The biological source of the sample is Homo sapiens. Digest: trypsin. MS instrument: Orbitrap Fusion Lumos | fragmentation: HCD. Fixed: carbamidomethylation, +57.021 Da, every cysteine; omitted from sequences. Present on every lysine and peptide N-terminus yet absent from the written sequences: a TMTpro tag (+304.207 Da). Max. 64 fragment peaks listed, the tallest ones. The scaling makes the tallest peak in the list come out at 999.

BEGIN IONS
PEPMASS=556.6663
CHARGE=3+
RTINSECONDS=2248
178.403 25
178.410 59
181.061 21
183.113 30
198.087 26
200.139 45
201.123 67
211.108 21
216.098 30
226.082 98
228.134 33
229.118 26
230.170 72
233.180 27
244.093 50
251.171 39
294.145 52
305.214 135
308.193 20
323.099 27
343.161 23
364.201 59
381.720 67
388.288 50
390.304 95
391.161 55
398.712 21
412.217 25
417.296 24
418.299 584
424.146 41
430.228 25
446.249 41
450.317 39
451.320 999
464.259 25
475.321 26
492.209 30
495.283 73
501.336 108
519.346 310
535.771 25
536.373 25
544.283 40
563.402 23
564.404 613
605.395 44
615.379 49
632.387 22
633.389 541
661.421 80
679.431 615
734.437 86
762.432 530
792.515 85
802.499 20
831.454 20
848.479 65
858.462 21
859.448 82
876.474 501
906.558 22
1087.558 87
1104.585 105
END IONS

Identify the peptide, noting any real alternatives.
{"LTNENLDLK": 0.99}

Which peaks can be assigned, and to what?
mz,ion
451.32,y1
679.43,y3
564.40,y2
418.30,b1
633.39,b3
762.43,b4
876.47,b5
519.35,b2
305.21,cleaved tag
501.34,b2-H2O
1104.59,b7
226.08,int NE-H2O
390.30,a1
1087.56,b7-NH3
734.44,a4
792.52,y4
859.45,b5-NH3
661.42,y3-H2O
201.12,int LD-CO
848.48,a5
244.09,int NE
615.38,b3-H2O
200.14,int NL-CO
605.40,a3
228.13,int NL
216.10,int TN
198.09,int TN-H2O
229.12,int LD
343.16,int NLD
906.56,y5
858.46,b5-H2O

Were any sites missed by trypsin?
Zero.

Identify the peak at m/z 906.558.
What appears at m/z 906.558 is y5, namely the last 5 residues (NLDLK), charge 1+.

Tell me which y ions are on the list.
y1, y2, y3, y4 and y5.

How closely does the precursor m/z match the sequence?
theoretical_mz=556.6656; error=+1.2 ppm.